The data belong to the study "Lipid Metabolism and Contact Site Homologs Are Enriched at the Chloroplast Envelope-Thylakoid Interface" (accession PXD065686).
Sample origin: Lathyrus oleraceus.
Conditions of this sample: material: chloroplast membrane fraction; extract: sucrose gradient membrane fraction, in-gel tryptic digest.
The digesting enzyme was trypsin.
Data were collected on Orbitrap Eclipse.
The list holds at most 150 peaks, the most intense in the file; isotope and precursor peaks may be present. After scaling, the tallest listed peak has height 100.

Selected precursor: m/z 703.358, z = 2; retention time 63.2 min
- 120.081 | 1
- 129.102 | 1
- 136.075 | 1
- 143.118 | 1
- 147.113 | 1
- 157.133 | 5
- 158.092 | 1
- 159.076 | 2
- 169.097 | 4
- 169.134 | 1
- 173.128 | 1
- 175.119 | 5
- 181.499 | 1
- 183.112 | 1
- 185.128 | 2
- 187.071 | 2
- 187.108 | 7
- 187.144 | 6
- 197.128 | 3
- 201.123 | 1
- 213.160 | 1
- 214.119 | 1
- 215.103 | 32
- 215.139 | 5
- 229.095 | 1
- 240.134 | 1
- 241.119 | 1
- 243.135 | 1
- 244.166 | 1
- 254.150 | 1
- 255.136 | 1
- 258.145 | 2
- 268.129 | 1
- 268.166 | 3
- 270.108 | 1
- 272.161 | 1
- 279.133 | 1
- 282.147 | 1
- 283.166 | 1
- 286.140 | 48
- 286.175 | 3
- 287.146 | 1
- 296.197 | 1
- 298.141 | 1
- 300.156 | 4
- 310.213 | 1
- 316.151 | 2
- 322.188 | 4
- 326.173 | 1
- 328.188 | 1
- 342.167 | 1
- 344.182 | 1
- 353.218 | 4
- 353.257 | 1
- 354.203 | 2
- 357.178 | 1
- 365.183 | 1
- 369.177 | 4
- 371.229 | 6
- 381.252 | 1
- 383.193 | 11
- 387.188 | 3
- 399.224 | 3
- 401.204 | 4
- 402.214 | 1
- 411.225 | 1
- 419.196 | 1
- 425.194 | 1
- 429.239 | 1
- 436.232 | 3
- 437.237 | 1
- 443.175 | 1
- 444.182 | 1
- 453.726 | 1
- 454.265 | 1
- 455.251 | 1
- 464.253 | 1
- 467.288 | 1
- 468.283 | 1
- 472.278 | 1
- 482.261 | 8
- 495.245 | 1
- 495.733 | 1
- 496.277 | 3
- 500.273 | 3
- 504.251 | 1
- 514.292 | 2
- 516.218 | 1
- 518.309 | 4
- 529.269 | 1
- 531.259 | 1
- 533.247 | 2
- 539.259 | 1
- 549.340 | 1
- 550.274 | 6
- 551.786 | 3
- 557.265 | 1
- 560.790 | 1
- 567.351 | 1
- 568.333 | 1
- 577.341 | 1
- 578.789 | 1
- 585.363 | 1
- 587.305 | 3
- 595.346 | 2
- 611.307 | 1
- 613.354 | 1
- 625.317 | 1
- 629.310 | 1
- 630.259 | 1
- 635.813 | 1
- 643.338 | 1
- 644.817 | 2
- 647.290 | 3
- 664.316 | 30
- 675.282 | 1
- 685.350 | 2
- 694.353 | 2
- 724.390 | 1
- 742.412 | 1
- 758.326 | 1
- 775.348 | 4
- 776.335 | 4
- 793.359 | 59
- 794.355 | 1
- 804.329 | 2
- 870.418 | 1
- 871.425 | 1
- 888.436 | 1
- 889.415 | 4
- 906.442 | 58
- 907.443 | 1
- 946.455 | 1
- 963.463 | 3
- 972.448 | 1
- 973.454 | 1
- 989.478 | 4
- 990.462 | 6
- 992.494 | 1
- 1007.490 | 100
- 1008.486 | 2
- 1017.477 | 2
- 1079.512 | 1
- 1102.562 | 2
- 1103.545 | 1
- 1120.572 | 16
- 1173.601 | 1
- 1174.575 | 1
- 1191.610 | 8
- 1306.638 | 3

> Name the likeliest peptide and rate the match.
VDALTLENNNFR (high, 99%)

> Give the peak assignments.
1007.490 y8, 793.359 y6, 906.442 y7, 286.140 b3, 215.103 b2, 664.316 y5, 1120.572 y9, 1191.610 y10, 482.261 b5-H2O, 187.108 a2, 990.462 y8-NH3, 371.229 a4, 187.144 internal LT-CO, 550.274 y4, 175.119 y1, 157.133 internal AL-CO, 215.139 internal LT, 989.478 y8-H2O, 776.335 y6-NH3, 401.204 internal DALT, 322.188 y2, 300.156 internal DAL, 775.348 y6-H2O, 889.415 y7-NH3, 500.273 b5, 286.175 internal ALT, 1306.638 y11, 399.224 b4, 268.166 internal ALT-H2O, 647.290 y5-NH3, 436.232 y3, 587.305 y10-H2O++, 197.128 internal LT-H2O, 551.786 y9-H2O++, 644.817 y11-H2O++, 694.353 prec-H2O++, 187.071 internal DA, 185.128 internal AL, 595.346 b6-H2O, 258.145 a3, 1102.562 y9-H2O, 533.247 y4-NH3, 159.076 internal DA-CO, 1008.486 y8 isotope, 1103.545 y9-NH3, 1173.601 y10-H2O, 243.135 internal LE, 504.251 y8++, 120.081 imm. F, 888.436 y7-H2O, 268.129 b3-H2O, 907.443 y7 isotope, 453.726 y7++, 495.245 y8-H2O++, 613.354 b6, 344.182 internal TLE, 472.278 a5, 560.790 y9++, 158.092 y1-NH3, 357.178 internal LEN, 229.095 internal NN, 437.237 y3 isotope, 326.173 internal TLE-H2O, 724.390 b7-H2O, 585.363 a6, 495.733 y8-NH3++, 287.146 b3 isotope

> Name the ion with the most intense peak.
Assignment for m/z 1007.490: y8, i.e. the last 8 residues (TLENNNFR), charge 1+.

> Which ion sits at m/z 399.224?
The peak at m/z 399.224 is b4: the first 4 residues (VDAL), charge 1+.